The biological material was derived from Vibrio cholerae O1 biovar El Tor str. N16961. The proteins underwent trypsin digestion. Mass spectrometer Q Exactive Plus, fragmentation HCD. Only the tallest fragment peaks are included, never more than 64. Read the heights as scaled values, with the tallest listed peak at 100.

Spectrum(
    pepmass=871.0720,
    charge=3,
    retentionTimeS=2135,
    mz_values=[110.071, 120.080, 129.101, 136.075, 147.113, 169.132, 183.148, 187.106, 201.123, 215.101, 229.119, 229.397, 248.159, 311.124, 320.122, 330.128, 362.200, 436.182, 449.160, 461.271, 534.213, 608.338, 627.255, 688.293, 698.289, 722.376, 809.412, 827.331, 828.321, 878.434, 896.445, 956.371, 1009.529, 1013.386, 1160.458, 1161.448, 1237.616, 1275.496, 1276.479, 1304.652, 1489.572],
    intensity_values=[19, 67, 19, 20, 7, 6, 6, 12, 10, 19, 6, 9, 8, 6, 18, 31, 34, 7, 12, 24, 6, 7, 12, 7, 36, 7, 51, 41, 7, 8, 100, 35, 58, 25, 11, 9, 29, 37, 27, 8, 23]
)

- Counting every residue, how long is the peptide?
  23 residues.

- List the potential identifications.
  HVNEM[Oxidation]AEEGFDVDLLSSNFVNTK
Match confidence: 99%

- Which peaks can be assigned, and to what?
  {"imm H": 110.071, "imm F": 120.080, "y1-H2O": 129.101, "y1": 147.113, "int. DV-CO": 187.106, "int. LS": 201.123, "int. DV": 215.101, "int. DL": 229.119, "y2": 248.159, "int. GFD": 320.122, "int. AEE": 330.128, "y3": 362.200, "int. SSNF": 436.182, "y4": 461.271, "y5": 608.338, "b5": 627.255, "b6": 698.289, "y6": 722.376, "y7": 809.412, "b7": 827.331, "y8-H2O": 878.434, "y8": 896.445, "b8": 956.371, "y9": 1009.529, "b9": 1013.386, "b10": 1160.458, "b11": 1275.496, "b13": 1489.572}

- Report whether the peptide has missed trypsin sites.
  None present.

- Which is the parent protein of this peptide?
  RfbG protein (VC_0245, Q9KVA4), residues 394 to 416.

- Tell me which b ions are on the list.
  b5, b6, b7, b8, b9, b10, b11 and b13.